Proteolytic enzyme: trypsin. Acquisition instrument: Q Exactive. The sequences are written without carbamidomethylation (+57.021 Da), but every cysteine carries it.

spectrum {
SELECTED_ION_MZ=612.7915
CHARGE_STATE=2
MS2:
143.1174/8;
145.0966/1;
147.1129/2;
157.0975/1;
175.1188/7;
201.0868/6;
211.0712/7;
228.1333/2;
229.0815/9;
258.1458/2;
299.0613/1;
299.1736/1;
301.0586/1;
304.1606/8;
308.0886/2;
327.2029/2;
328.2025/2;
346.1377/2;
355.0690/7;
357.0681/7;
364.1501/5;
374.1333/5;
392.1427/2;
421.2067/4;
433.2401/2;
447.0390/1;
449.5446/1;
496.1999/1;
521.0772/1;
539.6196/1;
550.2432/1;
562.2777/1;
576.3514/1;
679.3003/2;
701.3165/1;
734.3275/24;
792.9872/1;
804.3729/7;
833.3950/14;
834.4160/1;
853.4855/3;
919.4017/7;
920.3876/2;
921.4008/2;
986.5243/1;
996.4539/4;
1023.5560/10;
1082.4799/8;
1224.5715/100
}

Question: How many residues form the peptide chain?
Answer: 9 residues in total.

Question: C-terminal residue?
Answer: R, arginine.

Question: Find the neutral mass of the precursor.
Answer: 1223.568 Da, obtained as 2 × (m/z − 1.00728).

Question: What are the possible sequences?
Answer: K[+14.0157]YDEELEER
Reliability: high

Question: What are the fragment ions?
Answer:
- y1, 175.1188
- y2, 304.1606
- y6, 804.3729
- y7, 919.4017
- y8, 1082.4799
- b3, 421.2067
- b4, 550.2432
- b5, 679.3003
- precursor, 1224.5715

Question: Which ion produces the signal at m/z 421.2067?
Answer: You are looking at b3 at m/z 421.2067, which corresponds to the first 3 residues (KYD), charge 1+.

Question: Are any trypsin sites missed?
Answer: No.

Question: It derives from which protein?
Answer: Transgelin (TAGLN, Q01995), residues 21 to 29.

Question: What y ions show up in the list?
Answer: y1, y2, y6, y7 and y8.